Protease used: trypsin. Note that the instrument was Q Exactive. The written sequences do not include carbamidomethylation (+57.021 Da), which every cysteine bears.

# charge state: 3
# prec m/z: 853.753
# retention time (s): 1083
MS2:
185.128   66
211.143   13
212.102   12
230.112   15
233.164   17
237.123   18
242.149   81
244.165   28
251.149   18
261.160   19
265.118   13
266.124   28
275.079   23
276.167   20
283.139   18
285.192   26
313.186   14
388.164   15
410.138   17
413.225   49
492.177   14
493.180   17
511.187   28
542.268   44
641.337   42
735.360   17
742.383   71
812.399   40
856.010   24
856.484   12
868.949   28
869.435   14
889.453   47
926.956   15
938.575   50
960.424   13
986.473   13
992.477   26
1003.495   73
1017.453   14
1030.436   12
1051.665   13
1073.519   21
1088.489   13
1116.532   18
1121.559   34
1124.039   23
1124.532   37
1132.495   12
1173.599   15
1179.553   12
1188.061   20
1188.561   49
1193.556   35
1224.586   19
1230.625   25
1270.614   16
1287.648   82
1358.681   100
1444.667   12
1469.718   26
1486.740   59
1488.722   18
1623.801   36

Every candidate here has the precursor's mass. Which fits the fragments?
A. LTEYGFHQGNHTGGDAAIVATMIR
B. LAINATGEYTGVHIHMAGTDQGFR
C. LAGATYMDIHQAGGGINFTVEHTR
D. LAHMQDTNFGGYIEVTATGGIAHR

C

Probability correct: 99%
What each peak is: 276.167 is y2 | 413.225 is y3 | 542.268 is y4 | 641.337 is y5 | 742.383 is y6 | 889.453 is y7 | 1003.495 is y8 | 1173.599 is y10 | 1230.625 is y11 | 1287.648 is y12 | 1358.681 is y13 | 1486.740 is y14 | 1623.801 is y15 | 812.399 is y15^2 | 868.949 is y16^2 | 1124.039 is y20^2 | 1188.061 is y22^2 | 185.128 is b2 | 242.149 is b3 | 313.186 is b4 | 1073.519 is b10 | 986.473 is y8-17 | 1270.614 is y12-17 | 1469.718 is y14-17 | 735.360 is y14-17^2 | 1179.553 is y22-17^2 | 285.192 is a4 | 212.102 is internal-GAT-18 | 230.112 is internal-GAT | 237.123 is internal-TY-28 | 251.149 is internal-IH | 265.118 is internal-TY | 266.124 is internal-HQ | 410.138 is internal-YMD | 511.187 is internal-TYMD | 1124.532 is y20^2+i | 1188.561 is y22^2+i